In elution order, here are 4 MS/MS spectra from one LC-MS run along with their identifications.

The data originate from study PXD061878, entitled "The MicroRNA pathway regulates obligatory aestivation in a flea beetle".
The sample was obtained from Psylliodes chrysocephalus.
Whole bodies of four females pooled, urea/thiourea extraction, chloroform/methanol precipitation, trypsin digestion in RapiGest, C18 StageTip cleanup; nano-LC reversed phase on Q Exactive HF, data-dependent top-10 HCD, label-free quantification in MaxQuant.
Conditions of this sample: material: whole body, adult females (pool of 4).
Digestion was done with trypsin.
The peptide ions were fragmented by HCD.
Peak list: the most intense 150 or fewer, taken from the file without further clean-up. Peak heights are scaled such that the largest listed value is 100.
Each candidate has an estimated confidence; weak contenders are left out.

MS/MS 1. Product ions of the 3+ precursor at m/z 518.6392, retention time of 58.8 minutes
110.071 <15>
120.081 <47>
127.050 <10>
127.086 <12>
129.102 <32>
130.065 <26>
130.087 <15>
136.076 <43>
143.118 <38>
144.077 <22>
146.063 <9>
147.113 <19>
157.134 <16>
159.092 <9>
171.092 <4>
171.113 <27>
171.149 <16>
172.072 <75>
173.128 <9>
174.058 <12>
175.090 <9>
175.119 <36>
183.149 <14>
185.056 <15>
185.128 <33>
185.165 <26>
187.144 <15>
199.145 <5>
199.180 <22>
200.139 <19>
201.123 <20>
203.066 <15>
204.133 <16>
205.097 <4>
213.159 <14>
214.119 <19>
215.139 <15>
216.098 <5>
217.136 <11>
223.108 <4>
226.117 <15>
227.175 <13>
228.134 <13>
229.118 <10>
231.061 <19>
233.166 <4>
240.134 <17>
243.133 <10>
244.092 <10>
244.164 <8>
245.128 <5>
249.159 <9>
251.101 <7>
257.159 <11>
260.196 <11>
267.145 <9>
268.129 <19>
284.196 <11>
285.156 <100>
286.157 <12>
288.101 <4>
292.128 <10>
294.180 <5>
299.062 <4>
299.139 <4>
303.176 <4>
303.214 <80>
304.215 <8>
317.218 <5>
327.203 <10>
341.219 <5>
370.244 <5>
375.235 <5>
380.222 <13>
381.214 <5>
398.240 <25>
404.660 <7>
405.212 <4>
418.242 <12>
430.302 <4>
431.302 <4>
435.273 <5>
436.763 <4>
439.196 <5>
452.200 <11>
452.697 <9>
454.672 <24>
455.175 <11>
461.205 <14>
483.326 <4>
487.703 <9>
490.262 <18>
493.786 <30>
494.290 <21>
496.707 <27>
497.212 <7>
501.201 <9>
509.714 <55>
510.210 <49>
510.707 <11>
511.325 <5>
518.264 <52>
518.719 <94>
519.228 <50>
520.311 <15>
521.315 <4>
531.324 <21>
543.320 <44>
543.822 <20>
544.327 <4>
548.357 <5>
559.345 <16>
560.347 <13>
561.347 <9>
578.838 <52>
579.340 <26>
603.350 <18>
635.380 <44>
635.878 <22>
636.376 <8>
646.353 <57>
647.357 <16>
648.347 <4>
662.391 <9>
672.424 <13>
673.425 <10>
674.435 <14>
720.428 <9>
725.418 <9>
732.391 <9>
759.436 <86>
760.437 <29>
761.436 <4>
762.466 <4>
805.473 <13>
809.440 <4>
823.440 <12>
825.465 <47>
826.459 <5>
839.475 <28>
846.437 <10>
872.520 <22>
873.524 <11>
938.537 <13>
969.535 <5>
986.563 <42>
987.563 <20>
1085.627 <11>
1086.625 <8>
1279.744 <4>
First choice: NGLLAVNILDIDKR (99%)
Intensity explained: 49% | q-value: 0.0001
Fragment assignments:
175.119: y1 +R
303.214: y2 +K
418.242: y3 +D
531.324: y4 +I
646.353: y5 +D
759.436: y6 +L
380.222: y6++
872.520: y7 +I
436.763: y7++
986.563: y8 +N
493.786: y8++
1085.627: y9 +V
543.320: y9++
578.838: y10++ +A
635.380: y11++ +L
720.428: y13++ +GL
172.072: b2 +NG
285.156: b3 +L
398.240: b4 +L
969.535: y8-NH3
267.145: b3-H2O
268.129: b3-NH3
381.214: b4-NH3
144.077: a2
257.159: a3
370.244: a4
143.118: internal-GL-CO
157.134: internal-LA-CO
171.113: internal-GL
185.128: internal-LA
199.180: internal-LL-CO
200.139: internal-NI-CO
201.123: internal-LD-CO
214.119: internal-VN
227.175: internal-LL
228.134: internal-NI
229.118: internal-LD
284.196: internal-GLL
327.203: internal-VNI
341.219: internal-NIL
286.157: b3 isotope
304.215: y2 isotope
494.290: y8++ isotope
543.822: y9++ isotope
544.327: y9++ 2nd isotope
579.340: y10++ isotope
635.878: y11++ isotope
636.376: y11++ 2nd isotope
647.357: y5 isotope
760.437: y6 isotope
761.436: y6 2nd isotope
873.524: y7 isotope
987.563: y8 isotope
1086.625: y9 isotope
Likely also present: VLYNLFLR/2 at m/z 519.31, with b2 213.159, y3 435.273, b4 490.262, y4 548.357, b5 603.350, y6 825.465

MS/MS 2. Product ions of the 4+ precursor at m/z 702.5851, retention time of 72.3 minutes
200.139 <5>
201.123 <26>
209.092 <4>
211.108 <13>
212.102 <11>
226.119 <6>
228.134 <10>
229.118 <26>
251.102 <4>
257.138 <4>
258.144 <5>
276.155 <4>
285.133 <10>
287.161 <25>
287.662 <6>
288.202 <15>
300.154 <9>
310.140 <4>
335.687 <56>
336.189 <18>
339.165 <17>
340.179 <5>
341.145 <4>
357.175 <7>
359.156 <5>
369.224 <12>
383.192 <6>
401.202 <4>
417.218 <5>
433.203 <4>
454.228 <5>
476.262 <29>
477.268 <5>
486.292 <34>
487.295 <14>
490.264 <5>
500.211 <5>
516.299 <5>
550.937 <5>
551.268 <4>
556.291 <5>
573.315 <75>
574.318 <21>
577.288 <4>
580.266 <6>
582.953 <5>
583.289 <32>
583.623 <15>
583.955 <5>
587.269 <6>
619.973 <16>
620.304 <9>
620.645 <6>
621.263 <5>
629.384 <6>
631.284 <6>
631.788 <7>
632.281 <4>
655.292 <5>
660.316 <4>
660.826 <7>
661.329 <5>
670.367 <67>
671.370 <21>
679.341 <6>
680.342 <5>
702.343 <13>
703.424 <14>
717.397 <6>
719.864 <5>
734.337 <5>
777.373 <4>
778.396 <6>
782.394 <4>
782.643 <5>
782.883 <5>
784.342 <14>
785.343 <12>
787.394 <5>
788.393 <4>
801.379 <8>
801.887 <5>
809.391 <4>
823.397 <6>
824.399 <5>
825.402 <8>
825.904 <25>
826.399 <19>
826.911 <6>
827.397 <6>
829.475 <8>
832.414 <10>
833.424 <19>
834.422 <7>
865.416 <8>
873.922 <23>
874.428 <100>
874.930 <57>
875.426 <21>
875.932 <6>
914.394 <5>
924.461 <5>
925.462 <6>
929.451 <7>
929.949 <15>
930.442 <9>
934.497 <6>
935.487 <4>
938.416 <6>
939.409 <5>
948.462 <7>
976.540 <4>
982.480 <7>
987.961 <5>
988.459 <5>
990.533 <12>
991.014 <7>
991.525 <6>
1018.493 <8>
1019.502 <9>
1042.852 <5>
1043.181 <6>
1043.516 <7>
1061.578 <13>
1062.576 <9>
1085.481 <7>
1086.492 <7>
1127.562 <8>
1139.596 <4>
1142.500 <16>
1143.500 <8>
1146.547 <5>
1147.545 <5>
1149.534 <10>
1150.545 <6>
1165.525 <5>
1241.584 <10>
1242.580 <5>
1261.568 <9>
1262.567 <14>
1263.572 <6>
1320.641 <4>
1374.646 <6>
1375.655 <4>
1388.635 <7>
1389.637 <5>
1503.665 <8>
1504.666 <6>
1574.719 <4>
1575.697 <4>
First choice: LDATADFVC(cam)RPQWGEIDYPPPFGR (99%)
Intensity explained: 32% | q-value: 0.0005
Fragment assignments:
476.262: y4
573.315: y5 +P
287.161: y5++
670.367: y6 +P
335.687: y6++
833.424: y7 +Y
417.218: y7++
948.462: y8 +D
229.118: b2 +LD
300.154: b3 +A
401.202: b4 +T
587.269: b6 +AD
734.337: b7 +F
1149.534: b10 +VC(cam)R
1374.646: b12 +PQ
987.961: b17++
556.291: y5-NH3
211.108: b2-H2O
383.192: b4-H2O
454.228: b5-H2O
201.123: a2
359.156: internal-DATA
287.662: y5++ isotope
336.189: y6++ isotope
477.268: y4 isotope
574.318: y5 isotope
671.370: y6 isotope
834.422: y7 isotope
988.459: b17++ isotope
1150.545: b10 isotope
1375.655: b12 isotope
Likely also present: EVQPPDWVLDHWDPLEK/3 at m/z 701.68, with y2 276.155, b3 357.175, y4 486.292, y6 787.394, y7 924.461

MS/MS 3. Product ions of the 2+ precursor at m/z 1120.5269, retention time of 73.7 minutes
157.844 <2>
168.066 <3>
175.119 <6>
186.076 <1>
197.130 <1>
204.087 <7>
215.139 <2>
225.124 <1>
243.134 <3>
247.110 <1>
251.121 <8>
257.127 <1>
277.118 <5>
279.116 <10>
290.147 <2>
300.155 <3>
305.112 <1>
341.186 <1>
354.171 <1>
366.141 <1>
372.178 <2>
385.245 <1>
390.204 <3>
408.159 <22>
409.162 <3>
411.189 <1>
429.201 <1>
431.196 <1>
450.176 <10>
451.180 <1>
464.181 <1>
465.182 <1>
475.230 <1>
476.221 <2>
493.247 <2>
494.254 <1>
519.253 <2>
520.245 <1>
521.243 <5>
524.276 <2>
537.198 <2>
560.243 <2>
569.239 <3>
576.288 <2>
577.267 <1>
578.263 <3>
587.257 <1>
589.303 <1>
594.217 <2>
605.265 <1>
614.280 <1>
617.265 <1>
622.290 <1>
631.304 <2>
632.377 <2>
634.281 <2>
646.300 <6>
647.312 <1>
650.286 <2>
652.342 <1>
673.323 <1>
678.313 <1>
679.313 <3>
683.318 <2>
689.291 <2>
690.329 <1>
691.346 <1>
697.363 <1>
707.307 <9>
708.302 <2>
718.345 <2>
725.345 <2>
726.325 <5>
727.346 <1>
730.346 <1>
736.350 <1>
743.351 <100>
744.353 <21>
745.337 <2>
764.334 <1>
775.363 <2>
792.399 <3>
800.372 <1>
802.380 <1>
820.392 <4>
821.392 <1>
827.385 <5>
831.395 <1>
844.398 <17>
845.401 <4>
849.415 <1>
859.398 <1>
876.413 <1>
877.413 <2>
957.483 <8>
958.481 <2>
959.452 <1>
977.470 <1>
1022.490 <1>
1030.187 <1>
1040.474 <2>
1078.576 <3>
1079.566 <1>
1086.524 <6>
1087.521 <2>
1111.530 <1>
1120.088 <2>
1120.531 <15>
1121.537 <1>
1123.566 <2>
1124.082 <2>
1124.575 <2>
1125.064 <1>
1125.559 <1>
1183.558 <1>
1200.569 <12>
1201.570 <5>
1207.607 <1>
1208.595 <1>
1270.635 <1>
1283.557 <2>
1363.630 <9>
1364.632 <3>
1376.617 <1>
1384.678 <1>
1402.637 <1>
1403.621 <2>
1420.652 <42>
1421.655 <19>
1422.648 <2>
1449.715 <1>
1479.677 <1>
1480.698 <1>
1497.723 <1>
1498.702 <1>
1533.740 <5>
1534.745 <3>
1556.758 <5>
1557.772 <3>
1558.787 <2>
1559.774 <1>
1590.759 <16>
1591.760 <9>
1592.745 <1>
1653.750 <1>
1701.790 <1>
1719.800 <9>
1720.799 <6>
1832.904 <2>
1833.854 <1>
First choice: MFEIEGIGYNELTPPVC(cam)DR (99%)
Intensity explained: 75% | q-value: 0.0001
Fragment assignments:
175.119: y1 +R
290.147: y2 +D
450.176: y3 +C(cam)
646.300: y5 +PV
743.351: y6 +P
844.398: y7 +T
957.483: y8 +L
1086.524: y9 +E
1200.569: y10 +N
1363.630: y11 +Y
1420.652: y12 +G
1533.740: y13 +I
1590.759: y14 +G
1719.800: y15 +E
279.116: b2 +MF
408.159: b3 +E
521.243: b4 +I
650.286: b5 +E
707.307: b6 +G
820.392: b7 +I
877.413: b8 +G
1040.474: b9 +Y
1283.557: b11 +NE
725.345: y6-H2O
726.325: y6-NH3
1402.637: y12-H2O
1403.621: y12-NH3
1701.790: y15-H2O
689.291: b6-H2O
802.380: b7-H2O
859.398: b8-H2O
1479.677: b13-H2O
251.121: a2
493.247: a4
622.290: a5
679.313: a6
792.399: a7
849.415: a8
197.130: internal-PV
215.139: internal-LT
225.124: internal-EI-H2O
243.134: internal-EI
277.118: internal-FE
300.155: internal-IEG
372.178: internal-EIE
390.204: internal-FEI
429.201: internal-EIEG
464.181: internal-GYNE
569.239: internal-PPVC(cam)D
409.162: b3 isotope
451.180: y3 isotope
494.254: a4 isotope
744.353: y6 isotope
821.392: b7 isotope
845.401: y7 isotope
958.481: y8 isotope
1087.521: y9 isotope
1201.570: y10 isotope
1364.632: y11 isotope
1421.655: y12 isotope
1422.648: y12 2nd isotope
1534.745: y13 isotope
1591.760: y14 isotope
1720.799: y15 isotope

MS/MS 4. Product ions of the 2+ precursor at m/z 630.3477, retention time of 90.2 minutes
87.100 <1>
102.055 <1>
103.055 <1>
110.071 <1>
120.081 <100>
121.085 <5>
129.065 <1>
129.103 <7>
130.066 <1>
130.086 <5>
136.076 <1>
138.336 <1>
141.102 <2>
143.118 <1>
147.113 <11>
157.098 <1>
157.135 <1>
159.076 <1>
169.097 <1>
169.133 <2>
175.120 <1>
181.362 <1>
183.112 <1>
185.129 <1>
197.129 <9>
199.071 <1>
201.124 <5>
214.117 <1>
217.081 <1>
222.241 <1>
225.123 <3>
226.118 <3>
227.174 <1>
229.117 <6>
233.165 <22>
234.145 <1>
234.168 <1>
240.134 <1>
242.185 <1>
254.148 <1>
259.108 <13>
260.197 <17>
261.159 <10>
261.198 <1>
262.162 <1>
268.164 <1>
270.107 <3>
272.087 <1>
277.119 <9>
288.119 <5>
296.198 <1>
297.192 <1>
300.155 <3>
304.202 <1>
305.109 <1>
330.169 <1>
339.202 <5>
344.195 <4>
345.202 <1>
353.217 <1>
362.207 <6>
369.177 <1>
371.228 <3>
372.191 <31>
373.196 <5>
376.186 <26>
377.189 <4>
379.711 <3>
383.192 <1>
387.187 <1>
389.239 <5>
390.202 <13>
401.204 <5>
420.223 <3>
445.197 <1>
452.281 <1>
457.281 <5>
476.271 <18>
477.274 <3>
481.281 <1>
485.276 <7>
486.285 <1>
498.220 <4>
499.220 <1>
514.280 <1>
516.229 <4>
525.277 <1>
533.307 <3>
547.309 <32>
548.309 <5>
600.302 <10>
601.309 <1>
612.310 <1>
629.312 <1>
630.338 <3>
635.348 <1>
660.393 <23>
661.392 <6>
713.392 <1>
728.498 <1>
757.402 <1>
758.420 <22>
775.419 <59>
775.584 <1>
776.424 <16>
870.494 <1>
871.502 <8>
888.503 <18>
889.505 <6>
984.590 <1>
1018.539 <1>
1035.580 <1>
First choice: (pyro)-QIFLDIASELK (99%)
Intensity explained: 78% | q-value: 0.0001
Fragment assignments:
147.113: y1 +K
260.197: y2 +L
389.239: y3 +E
476.271: y4 +S
547.309: y5 +A
660.393: y6 +I
775.419: y7 +D
888.503: y8 +L
1035.580: y9 +F
225.123: b2 +(pyro)-QI
372.191: b3 +F
485.276: b4 +L
600.302: b5 +D
713.392: b6 +I
129.103: y1-H2O
130.086: y1-NH3
242.185: y2-H2O
371.228: y3-H2O
757.402: y7-H2O
870.494: y8-H2O
1018.539: y9-NH3
197.129: a2
344.195: a3
457.281: a4
157.135: internal-IA-CO
159.076: internal-AS
185.129: internal-IA
199.071: internal-SE-H2O
201.124: internal-LD-CO
217.081: internal-SE
229.117: internal-LD
233.165: internal-IF-CO
261.159: internal-IF
270.107: internal-ASE-H2O
288.119: internal-ASE
300.155: internal-DIA
330.169: internal-SEL
376.186: internal-FLD
387.187: internal-DIAS
401.204: internal-IASE
102.055: imm E
120.081: imm F
121.085: imm F isotope
234.168: internal-IF-CO isotope
261.198: y2 isotope
262.162: internal-IF isotope
345.202: a3 isotope
373.196: b3 isotope
377.189: internal-FLD isotope
477.274: y4 isotope
548.309: y5 isotope
601.309: b5 isotope
661.392: y6 isotope
776.424: y7 isotope
889.505: y8 isotope